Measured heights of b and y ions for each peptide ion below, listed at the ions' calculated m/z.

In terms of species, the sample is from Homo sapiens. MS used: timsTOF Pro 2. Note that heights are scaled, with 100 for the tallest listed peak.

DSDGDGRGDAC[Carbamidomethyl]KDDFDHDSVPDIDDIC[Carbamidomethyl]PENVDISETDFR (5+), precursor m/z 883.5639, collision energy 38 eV
203.07 29 b2
322.19 56 y2
437.21 60 y3
490.14 10 b5
538.26 23 y4
541.26 37 y9++
667.30 24 y5
675.25 70 b13++
703.26 25 b7
711.33 52 y12++
754.34 43 y6
791.35 47 y13++
867.42 68 y7
875.31 10 b9
932.35 50 b17++
962.92 38 y16++
982.45 72 y8
989.86 45 b18++
1033.37 55 b19++
1081.52 10 y9
1082.91 100 b20++
1125.50 97 y19++
1188.95 10 b22++
1195.56 23 y10
1245.49 23 b23++
1303.00 53 b24++
1324.60 45 y11
1349.50 24 b13
1360.52 23 b25++
1417.06 12 b26++
1421.65 12 y12
1497.08 27 b27++

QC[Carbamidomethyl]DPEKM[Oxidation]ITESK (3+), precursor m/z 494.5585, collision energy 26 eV
501.18 74 b4
539.78 34 y9++
630.22 89 b5
668.28 67 b11++
852.45 59 y7
981.49 100 y8
1078.54 39 y9

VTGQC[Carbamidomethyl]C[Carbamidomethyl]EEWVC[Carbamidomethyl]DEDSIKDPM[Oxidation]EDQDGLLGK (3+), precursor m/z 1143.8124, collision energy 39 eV
317.22 24 y3
386.20 56 b4
487.32 78 y5
546.23 66 b5
731.35 22 y13++
845.44 54 y8
964.35 82 b8
1010.95 62 y18++
1090.97 62 y19++
1140.50 68 y20++
1218.57 50 y11
1233.54 56 y21++
1298.06 62 y22++
1442.60 100 y24++
1472.06 20 b24++
1524.56 22 b12
1615.16 80 y27++

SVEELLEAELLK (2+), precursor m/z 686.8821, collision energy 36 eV
260.20 82 y2
316.15 36 b3
373.28 58 y3
445.19 64 b4
502.32 43 y4
558.28 28 b5
573.36 67 y5
671.36 28 b6
702.40 100 y6
800.40 34 b7
815.49 84 y7
928.57 96 y8
1057.61 59 y9
1113.57 64 b10
1186.66 57 y10

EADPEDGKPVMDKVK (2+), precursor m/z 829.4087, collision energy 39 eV
374.28 100 y3
542.21 24 b5
620.34 25 y5
657.24 54 b6
714.26 47 b7
719.41 42 y6
816.46 76 y7
1001.58 72 y9
1038.47 16 b10
1116.61 36 y10

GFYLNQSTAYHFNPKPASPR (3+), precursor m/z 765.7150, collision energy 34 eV
272.17 36 y2
359.20 47 y3
368.16 82 b3
433.75 58 y8++
481.24 82 b4
507.28 100 y9++
527.29 99 y5
575.81 72 y10++
595.29 34 b5
655.39 42 y6
657.34 42 y11++
692.86 13 y12++
743.38 93 y13++
752.44 34 y7
786.90 76 y14++
850.93 26 y15++
866.48 70 y8
907.95 66 y16++
964.49 53 y17++
1013.55 13 y9
1046.02 29 y18++
1150.61 71 y10
1282.59 34 b11
1313.67 46 y11
1543.70 14 b13

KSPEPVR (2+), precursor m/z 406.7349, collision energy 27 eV
175.12 30 y1
371.24 49 y3
442.23 100 b4
500.28 52 y4
597.34 12 y5
684.37 78 y6

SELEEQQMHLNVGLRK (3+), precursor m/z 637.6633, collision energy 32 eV
217.08 53 b2
303.21 73 y2
330.17 53 b3
400.26 60 y7++
459.21 11 b4
468.79 75 y8++
473.32 53 y4
534.31 100 y9++
572.39 20 y5
598.34 87 y10++
662.37 53 y11++
686.43 74 y6
726.89 47 y12++
791.41 57 y13++
799.51 45 y7
844.37 10 b7
847.95 36 y14++
912.48 75 y15++
936.57 48 y8
1067.61 8 y9
1195.67 42 y10